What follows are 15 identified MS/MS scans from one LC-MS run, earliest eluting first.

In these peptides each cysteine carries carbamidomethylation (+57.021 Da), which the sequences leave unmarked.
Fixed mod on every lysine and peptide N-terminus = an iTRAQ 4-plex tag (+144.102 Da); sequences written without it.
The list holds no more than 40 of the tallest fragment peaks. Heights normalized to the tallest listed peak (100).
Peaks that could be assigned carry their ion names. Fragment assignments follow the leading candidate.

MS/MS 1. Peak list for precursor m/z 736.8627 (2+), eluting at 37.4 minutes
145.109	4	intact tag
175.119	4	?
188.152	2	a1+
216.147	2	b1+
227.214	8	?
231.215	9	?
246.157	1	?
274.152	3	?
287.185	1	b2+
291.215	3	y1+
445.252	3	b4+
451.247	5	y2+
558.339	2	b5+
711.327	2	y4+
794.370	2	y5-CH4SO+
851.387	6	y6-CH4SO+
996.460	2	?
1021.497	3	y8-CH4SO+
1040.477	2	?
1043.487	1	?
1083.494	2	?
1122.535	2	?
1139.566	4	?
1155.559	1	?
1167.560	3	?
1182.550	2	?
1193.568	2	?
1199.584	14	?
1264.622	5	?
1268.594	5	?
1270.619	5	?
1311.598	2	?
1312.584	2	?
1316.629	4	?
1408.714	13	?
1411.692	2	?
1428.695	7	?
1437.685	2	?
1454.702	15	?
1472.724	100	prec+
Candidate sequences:
#1 AATGLGM(+15.99)MECK (fairly confident, 85%)
Theoretical neutral mass: 1471.7077 Da

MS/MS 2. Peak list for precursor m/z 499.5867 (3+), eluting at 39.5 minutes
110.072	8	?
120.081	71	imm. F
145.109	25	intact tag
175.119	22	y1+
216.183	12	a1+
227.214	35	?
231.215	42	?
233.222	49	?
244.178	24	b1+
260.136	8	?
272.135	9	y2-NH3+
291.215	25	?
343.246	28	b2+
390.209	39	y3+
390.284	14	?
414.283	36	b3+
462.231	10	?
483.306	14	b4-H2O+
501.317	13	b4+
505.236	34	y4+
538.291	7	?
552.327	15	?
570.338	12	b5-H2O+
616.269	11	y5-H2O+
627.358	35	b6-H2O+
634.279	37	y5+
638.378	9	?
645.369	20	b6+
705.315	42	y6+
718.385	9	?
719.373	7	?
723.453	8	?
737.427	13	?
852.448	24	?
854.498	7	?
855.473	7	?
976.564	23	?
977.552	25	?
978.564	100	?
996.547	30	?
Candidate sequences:
#1 VVASSGFAEDTNR (confident, 99%)
Theoretical neutral mass: 1495.7389 Da

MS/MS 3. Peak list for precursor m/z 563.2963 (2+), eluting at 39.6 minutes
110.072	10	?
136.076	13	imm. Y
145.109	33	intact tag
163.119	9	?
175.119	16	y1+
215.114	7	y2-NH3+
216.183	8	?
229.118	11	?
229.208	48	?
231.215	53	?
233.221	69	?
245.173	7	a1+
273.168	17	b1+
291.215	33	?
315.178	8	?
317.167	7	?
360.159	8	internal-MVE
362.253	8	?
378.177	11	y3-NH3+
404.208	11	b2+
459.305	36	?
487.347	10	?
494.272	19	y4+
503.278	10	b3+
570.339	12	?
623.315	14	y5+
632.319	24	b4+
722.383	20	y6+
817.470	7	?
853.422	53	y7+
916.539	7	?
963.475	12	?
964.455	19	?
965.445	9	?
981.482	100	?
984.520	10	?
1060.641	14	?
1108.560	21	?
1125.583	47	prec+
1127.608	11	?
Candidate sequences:
#1 QMVEVYGR (confident, 99%)
Theoretical neutral mass: 1124.5770 Da

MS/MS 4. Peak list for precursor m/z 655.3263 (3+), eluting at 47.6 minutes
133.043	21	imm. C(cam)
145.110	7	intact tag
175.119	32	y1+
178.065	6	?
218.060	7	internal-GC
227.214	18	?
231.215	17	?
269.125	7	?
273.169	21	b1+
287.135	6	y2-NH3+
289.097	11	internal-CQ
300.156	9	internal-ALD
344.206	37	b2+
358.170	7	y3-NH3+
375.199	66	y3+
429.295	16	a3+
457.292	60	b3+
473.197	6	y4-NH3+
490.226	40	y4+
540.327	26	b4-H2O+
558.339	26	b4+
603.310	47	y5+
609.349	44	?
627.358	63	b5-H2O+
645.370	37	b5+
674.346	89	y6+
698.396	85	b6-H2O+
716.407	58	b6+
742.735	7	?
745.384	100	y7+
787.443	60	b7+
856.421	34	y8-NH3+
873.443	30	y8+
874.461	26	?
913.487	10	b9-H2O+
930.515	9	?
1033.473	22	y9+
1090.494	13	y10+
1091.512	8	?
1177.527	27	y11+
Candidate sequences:
#1 QAITSAASGCQAALDAER (confident, 99%)
Theoretical neutral mass: 1962.9551 Da

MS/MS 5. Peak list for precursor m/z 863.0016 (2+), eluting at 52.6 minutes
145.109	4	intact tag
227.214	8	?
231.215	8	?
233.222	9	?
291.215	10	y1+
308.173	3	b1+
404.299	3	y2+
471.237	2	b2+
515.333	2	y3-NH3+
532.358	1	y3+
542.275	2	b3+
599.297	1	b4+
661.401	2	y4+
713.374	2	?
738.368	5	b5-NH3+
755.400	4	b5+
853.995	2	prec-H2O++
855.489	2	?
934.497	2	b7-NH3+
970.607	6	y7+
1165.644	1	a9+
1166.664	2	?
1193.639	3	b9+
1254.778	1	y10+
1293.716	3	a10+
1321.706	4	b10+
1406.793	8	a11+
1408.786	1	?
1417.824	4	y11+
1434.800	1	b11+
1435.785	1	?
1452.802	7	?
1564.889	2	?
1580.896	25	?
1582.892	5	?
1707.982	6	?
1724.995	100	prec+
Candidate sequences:
#1 YYAGRPVIEQIK (confident, 99%)
Theoretical neutral mass: 1723.9865 Da

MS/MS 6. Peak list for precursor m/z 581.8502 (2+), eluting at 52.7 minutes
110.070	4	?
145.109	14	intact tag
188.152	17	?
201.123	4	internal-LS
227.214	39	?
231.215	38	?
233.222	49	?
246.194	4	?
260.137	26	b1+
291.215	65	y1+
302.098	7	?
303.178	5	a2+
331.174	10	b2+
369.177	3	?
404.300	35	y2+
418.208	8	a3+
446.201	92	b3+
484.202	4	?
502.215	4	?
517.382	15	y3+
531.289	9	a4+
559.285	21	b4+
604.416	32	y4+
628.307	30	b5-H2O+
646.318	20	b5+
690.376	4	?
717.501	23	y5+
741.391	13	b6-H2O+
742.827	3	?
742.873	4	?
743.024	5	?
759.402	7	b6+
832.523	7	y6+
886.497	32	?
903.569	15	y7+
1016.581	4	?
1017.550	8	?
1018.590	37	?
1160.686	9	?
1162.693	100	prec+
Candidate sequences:
#1 DADLSLIK (confident, 99%)
Theoretical neutral mass: 1161.6849 Da

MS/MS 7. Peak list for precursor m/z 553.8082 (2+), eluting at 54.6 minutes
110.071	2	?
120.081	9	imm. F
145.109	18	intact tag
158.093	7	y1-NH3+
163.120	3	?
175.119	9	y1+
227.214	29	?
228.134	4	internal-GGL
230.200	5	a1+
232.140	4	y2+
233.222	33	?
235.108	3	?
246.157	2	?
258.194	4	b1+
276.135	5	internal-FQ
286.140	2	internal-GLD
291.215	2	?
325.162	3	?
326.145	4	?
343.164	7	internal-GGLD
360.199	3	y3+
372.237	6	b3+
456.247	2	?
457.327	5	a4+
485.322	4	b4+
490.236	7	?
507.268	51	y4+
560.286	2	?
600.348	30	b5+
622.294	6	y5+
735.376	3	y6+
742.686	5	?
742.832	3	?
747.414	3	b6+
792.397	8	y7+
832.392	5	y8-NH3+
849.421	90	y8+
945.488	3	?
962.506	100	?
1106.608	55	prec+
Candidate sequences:
#1 IGGLDFQGR (confident, 99%)
Theoretical neutral mass: 1105.6002 Da

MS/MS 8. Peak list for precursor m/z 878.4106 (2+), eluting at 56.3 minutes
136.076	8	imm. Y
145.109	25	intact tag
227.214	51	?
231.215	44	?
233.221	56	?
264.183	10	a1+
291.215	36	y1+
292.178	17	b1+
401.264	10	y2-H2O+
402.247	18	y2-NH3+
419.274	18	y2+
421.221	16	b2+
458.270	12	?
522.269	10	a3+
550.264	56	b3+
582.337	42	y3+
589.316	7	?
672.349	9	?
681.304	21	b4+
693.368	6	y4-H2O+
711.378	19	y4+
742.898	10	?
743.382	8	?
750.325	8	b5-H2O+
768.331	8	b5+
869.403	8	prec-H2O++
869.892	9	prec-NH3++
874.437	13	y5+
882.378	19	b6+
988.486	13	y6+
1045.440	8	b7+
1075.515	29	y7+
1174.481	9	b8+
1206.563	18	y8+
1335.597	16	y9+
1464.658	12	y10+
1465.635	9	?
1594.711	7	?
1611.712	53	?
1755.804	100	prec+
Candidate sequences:
#1 FEEMSNYEYQK (confident, 99%)
Theoretical neutral mass: 1754.8065 Da

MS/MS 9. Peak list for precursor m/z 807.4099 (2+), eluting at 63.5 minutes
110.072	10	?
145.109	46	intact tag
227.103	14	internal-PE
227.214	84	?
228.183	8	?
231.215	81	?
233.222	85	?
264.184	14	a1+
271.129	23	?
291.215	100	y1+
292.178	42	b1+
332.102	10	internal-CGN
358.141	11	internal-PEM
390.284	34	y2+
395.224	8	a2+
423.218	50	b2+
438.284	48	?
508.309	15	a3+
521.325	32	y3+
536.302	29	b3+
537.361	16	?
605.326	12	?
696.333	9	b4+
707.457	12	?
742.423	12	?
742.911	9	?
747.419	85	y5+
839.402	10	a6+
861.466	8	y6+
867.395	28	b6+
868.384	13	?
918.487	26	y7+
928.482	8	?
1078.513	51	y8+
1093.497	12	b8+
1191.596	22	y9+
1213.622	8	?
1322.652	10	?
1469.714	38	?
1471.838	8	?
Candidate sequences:
#1 FMICGNPEMVK (confident, 99%)
Theoretical neutral mass: 1612.8019 Da

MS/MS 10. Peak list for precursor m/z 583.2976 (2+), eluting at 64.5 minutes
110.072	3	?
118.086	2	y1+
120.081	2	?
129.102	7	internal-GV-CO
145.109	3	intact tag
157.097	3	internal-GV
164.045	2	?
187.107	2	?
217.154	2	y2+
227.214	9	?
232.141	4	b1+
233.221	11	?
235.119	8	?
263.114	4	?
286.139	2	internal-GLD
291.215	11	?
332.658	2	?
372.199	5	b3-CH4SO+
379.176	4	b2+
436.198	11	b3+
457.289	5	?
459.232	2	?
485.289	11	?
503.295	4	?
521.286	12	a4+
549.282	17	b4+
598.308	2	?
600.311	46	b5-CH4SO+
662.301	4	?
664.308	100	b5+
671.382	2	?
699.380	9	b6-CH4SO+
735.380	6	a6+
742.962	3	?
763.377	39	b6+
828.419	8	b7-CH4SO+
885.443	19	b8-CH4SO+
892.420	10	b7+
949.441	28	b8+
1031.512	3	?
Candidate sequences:
#1 SM(+15.99)GLDVEGVV (confident, 99%)
Theoretical neutral mass: 1164.5818 Da

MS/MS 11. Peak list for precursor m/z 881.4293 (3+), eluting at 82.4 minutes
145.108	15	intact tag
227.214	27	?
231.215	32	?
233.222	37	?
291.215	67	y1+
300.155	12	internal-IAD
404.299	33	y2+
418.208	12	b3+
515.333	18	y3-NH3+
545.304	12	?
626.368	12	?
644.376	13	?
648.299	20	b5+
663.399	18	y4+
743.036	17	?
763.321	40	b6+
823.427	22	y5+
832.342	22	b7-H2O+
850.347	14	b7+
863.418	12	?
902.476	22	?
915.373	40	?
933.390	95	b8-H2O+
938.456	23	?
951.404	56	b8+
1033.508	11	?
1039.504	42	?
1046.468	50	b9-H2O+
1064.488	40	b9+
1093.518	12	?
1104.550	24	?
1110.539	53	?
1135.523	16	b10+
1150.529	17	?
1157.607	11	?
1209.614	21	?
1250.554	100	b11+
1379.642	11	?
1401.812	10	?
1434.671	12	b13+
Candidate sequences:
#1 SGETEDSTIADLAVATNCMQIK (fairly confident, 90%)
Theoretical neutral mass: 2641.2819 Da

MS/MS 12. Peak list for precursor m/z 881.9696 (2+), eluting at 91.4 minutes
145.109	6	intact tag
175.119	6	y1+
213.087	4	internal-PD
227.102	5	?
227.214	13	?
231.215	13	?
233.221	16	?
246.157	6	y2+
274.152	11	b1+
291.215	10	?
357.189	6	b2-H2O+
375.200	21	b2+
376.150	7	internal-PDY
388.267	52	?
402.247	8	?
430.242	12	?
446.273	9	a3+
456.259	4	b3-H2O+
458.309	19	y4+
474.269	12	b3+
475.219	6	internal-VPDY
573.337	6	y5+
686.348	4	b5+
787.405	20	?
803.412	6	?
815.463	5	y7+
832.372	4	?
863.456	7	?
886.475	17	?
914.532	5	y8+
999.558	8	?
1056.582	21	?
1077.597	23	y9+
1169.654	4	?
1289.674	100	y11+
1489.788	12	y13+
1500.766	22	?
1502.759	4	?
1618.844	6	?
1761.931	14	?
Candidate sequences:
#1 ETVPDYVIEDVLAR (confident, 99%)
Theoretical neutral mass: 1761.9271 Da
Probable second peptide in the scan: DRLEEVIGLSEDPELWNDPK, 3+, precursor 881.45. Ions: y1+ 291.215, y2+ 388.267, b5+ 787.405, y5+ 803.412, b6+ 886.475, b7+ 999.558, b8+ 1056.582, b12+ 1500.766

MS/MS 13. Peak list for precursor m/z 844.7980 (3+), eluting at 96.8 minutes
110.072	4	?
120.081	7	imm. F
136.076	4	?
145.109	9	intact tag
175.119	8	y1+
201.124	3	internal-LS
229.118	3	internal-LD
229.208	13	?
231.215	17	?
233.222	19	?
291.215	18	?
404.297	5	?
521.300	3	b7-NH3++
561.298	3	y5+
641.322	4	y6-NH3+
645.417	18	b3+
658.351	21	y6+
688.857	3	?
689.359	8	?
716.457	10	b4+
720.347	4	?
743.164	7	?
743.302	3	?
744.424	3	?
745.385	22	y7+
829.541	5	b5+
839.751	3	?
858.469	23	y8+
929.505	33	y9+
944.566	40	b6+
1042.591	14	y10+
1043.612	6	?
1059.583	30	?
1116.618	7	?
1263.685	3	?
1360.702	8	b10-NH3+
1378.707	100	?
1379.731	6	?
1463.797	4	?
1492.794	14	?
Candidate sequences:
#1 LKDALDNGFDILALSPGISER (confident, 99%)
Theoretical neutral mass: 2531.3839 Da

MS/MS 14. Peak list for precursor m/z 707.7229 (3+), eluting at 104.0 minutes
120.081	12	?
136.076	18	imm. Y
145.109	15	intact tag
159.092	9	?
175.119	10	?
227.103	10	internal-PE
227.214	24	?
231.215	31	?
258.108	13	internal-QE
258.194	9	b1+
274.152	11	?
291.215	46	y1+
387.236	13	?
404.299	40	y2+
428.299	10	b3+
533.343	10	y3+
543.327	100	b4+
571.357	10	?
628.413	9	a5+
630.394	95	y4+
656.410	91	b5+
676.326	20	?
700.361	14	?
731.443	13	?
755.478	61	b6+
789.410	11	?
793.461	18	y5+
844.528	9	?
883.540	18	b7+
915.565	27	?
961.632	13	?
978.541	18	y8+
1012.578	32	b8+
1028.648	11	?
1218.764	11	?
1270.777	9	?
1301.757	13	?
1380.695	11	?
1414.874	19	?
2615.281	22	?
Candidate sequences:
#1 LVADLVQEMGGAYPELK (confident, 99%)
Theoretical neutral mass: 2120.1431 Da

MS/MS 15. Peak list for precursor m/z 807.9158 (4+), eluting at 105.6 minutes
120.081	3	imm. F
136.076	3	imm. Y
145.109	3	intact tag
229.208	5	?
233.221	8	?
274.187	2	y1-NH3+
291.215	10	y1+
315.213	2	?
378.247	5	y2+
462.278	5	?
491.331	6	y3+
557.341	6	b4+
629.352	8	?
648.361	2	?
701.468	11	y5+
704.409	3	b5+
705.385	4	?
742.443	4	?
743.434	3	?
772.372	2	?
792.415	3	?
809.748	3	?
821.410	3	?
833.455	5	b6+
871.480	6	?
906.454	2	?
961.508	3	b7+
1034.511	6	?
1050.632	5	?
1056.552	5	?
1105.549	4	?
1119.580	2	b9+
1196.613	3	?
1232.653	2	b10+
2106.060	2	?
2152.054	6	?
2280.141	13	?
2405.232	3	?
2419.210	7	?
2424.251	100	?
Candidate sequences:
#1 IALDFEQTGISM(+15.99)DQQVLEYADPLLSK (fairly confident, 90%)
Theoretical neutral mass: 3227.6515 Da
Probable second peptide in the scan: AVWQLEQGASVAGANSGWGNK, 3+, precursor 806.75. Ions: b2+ 315.213, y3+ 462.278, b4+ 629.352, y4+ 648.361, y6+ 792.415, b6+ 871.480, y7+ 906.454, y9+ 1034.511, b8+ 1056.552, y10+ 1105.549

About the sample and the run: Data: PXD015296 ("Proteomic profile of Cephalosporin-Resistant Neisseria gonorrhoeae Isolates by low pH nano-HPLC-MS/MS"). The sample comes from Neisseria gonorrhoeae. The study compares the whole-cell proteomes of three extended-spectrum cephalosporin-resistant Neisseria gonorrhoeae clinical isolates with the susceptible reference strain ATCC 49226 to explore resistance mechanisms. All four strains were labelled with iTRAQ 4plex, mixed, and fractionated by high-pH reversed-phase chromatography before low-pH nano-LC-MS/MS. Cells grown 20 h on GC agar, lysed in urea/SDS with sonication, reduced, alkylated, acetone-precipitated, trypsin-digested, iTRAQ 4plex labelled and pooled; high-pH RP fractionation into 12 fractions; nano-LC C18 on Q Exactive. Sample conditions: material: cells; medium: GC agar; time: 20 h growth; extract: whole-cell lysate, tryptic peptides; itraq channels: reference strain ATCC 49226 (114) and three cephalosporin-resistant clinical isolates (115, 116, 117). Digestion was done with trypsin. Note that the instrument was Q Exactive.